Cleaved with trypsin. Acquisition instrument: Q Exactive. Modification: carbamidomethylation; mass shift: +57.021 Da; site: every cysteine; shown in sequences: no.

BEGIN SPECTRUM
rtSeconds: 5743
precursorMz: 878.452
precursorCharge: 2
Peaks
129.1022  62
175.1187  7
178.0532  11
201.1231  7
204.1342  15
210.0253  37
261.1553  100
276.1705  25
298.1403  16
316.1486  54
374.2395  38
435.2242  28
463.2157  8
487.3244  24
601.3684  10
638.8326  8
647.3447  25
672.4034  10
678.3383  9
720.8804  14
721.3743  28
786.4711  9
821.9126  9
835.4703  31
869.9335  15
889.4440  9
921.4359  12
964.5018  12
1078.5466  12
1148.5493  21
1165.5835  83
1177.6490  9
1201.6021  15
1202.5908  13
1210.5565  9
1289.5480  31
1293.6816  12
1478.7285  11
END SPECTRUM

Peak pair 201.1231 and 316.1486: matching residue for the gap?
The match is aspartate (D): gap 115.0255, residue mass 115.0269.

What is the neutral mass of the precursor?
First m/z − 1.00728, then × 2: 1754.889 Da.

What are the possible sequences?
LSDFKSNEYANLIGGK
Confidence: 0.99

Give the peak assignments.
mz,ion
261.1553,y3
1165.5835,y11
129.1022,y1-H2O
316.1486,b3
374.2395,y4
835.4703,y8
435.2242,a4
276.1705,int(FK)
647.3447,y12(2+)
487.3244,y5
1148.5493,y11-NH3
298.1403,b3-H2O
204.1342,y2
869.9335,p-NH3(2+)
720.8804,y13(2+)
921.4359,b8
1078.5466,y10
964.5018,y9
1293.6816,y12
1478.7285,b13-NH3
601.3684,y6
672.4034,y7
678.3383,b6
821.9126,y15(2+)
463.2157,b4
638.8326,y12-NH3(2+)
201.1231,b2